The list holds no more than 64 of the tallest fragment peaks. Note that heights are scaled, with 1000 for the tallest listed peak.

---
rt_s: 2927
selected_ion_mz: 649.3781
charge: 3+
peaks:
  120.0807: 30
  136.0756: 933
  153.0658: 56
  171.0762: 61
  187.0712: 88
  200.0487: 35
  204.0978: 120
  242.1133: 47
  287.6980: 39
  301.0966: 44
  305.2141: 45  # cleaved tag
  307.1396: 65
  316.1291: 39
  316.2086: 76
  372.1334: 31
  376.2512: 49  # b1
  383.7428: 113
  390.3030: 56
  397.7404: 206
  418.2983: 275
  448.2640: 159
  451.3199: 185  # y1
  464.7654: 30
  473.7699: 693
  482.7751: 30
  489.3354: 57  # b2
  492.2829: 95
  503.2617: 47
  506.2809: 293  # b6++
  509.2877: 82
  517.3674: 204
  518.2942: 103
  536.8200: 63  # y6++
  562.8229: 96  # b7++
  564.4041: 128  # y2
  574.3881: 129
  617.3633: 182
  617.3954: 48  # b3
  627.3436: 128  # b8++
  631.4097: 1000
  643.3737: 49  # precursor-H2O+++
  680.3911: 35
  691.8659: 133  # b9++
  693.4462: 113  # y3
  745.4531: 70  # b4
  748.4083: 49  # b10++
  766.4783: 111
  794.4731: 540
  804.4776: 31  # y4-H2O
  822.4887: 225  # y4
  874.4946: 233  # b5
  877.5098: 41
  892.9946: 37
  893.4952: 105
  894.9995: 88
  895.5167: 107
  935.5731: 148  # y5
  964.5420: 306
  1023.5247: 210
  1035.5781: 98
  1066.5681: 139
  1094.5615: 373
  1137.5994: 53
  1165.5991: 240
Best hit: (tmtpro)-AIQQEHLEELK(tmtpro)
Confidence: 0.99
Formula: C74[13C]14H146N18[15N]4O26; Calculated mass: 1945.1130 Da; Precursor mass error: -0.3 ppm; Explained intensity: 22%; Bonds covered: 10 of 10; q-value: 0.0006; Protein match: Mitochondrial proton/calcium exchanger protein (Letm1, Q9Z2I0); Residues: 474-484; Taxon: Mus musculus; Measured neutral mass: 1945.112 Da; Peptide ends: one end was not made by the enzyme; Order not fixed by the main ion series: none

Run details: The material is from Mus musculus. Conditions of this sample: extract: streptavidin-enriched biotinylated proteins; fraction: fraction 4. Proteolysis was carried out with trypsin. Ion dissociation was performed by HCD.